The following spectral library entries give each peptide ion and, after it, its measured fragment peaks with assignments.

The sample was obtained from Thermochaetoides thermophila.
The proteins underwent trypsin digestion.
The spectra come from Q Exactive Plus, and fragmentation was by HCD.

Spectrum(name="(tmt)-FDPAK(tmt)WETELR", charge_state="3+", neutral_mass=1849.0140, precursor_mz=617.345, mz_values=np.array([110.071,120.081,173.466,175.118,230.170,248.180,288.202,376.275,455.270,492.264,500.257,504.805,509.310,519.834,561.346,583.313,610.882,647.837,659.394,666.870,670.329,679.884,704.377,706.894,712.931,743.851,767.916,768.412,772.474,781.916,807.887,810.932,838.449,846.951,847.451,909.535,999.508,1201.640,1202.639,1203.639]), intensity_values=np.array([15,14,23,23,24,21,40,8,17,71,40,9,12,9,14,9,9,26,12,11,11,100,11,11,10,8,9,17,12,39,8,9,9,40,55,11,19,9,10,11]), ion=["","Imm-F","","y1","intact tag","","y2","","","b2","","","b5²⁺","","","","","","","b7²⁺","","y9²⁺","","","","","","","","b9²⁺","","","b10²⁺","","","","","","",""])
Probability correct: 0.99

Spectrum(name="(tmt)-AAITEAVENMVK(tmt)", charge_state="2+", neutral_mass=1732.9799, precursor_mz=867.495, mz_values=np.array([110.071,120.080,136.075,173.149,173.466,230.169,248.180,273.211,301.206,372.243,376.274,457.332,475.343,485.327,586.375,606.384,687.425,715.417,720.426,786.455,845.484,849.469,858.488,858.987,885.522,948.537,1014.564,1019.575,1128.607,1148.614,1249.663,1259.648,1358.714,1362.748,1433.784,1504.821,1576.856,1577.858,1578.865,1579.866]), intensity_values=np.array([14,10,9,9,40,93,25,20,46,83,100,17,33,69,27,19,11,58,36,64,9,53,32,56,48,35,38,40,38,24,70,27,24,24,33,15,26,29,36,71]), ion=["","","","","","intact tag","","a1","b1","b2","y1","a3","y2","b3","b4","y3","a5","b5","y4","b6","","y5","parent-H2O²⁺","parent-NH3²⁺","b7","y6","b8","y7","b9","y8","y9","b10","b11","y10","y11","","","","",""])
Probability correct: 0.99